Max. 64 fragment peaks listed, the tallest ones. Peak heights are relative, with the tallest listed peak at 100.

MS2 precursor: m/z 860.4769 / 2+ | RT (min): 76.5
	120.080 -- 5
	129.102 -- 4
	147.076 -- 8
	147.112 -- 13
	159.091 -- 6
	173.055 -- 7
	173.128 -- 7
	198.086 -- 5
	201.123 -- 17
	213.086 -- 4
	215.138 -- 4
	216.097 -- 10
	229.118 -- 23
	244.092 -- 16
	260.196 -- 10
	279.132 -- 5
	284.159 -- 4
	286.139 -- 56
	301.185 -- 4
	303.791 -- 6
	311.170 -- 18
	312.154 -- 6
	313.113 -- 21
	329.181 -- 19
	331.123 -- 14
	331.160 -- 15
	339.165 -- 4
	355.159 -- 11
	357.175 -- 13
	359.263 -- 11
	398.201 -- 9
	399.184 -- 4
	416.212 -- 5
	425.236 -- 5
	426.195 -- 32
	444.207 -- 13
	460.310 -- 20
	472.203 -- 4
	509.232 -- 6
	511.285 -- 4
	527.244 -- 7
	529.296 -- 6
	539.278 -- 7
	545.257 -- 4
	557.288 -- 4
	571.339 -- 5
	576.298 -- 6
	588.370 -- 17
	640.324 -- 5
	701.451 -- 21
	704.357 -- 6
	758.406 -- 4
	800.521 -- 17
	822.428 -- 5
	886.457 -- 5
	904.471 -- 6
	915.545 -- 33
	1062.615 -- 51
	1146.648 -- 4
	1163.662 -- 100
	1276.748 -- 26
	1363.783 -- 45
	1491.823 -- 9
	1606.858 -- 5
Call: IDGASLTFDVLQTVLK
How sure: 99%
Modified residues: none; Molecular formula: C78H130N18O25; Intensity explained: 77%; Cleavages seen: 15 of 15; Precursor neutral mass: 1718.939 Da; Order not fixed by the main ion series: none
Peaks accounted for: 147.112 y1, 260.196 y2, 359.263 y3, 460.310 y4, 588.370 y5, 701.451 y6, 800.521 y7, 915.545 y8, 1062.615 y9, 1163.662 y10, 1276.748 y11, 1363.783 y12, 1491.823 y14, 1606.858 y15, 229.118 b2, 286.139 b3, 357.175 b4, 444.207 b5, 557.288 b6, 129.102 y1-18, 571.339 y5-17, 339.165 b4-18, 426.195 b5-18, 539.278 b6-18, 640.324 b7-18, 201.123 a2, 329.181 a4, 416.212 a5, 529.296 a6, 173.055 internal DG, 198.086 internal GAS-18, 215.138 internal LT, 216.097 internal GAS, 244.092 internal DGA, 331.123 internal DGAS, 120.080 imm(F)

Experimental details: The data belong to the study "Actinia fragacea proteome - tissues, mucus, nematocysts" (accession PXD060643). The biological source of the sample is Actinia fragacea. Sample details: extract: SDT buffer protein extract, trypsin digest. The proteins had been digested by trypsin. The spectra come from Q Exactive HF, and fragmentation was by HCD.